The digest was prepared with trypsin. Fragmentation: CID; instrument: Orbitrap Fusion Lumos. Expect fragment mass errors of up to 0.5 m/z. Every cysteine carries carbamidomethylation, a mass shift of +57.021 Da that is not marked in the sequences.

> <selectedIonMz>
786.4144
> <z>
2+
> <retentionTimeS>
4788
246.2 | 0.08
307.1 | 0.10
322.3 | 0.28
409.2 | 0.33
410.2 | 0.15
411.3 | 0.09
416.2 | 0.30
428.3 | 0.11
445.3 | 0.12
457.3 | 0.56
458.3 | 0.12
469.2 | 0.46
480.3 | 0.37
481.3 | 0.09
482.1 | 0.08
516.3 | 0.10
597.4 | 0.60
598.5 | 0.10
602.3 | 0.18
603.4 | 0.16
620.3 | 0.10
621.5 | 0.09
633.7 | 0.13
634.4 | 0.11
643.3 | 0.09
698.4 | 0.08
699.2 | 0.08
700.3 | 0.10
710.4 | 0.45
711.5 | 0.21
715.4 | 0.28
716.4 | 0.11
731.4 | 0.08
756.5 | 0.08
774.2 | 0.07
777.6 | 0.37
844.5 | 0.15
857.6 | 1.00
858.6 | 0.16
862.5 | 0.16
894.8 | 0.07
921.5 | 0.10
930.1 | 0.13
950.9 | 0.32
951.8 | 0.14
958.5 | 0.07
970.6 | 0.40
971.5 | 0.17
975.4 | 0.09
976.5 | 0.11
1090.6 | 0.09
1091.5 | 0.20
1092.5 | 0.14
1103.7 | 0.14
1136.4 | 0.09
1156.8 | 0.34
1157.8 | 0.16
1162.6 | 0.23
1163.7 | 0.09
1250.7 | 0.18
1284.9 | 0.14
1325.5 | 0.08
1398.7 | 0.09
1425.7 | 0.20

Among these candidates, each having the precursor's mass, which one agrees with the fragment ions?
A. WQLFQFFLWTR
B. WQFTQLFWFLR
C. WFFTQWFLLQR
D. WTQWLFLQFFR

The answer is WTQWLFLQFFR, option D. Totals of matched b and y ions: 1 for A, 3 for B, 7 for C and 16 for D.

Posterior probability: 0.99
Marked peaks: y2 322.3, b3 416.2, y3 469.2, y4 597.4, y4 M+1 598.5, b4 602.3, b5-NH3 698.4, y5 710.4, y5 M+1 711.5, b5 715.4, b5 M+1 716.4, p-H2O 2+ 777.6, b6-H2O 844.5, y6 857.6, y6 M+1 858.6, b6 862.5, b7-NH3 958.5, y7 970.6, y7 M+1 971.5, b8 1103.7, y8 1156.8, y8 M+1 1157.8, b9 1250.7, y9 1284.9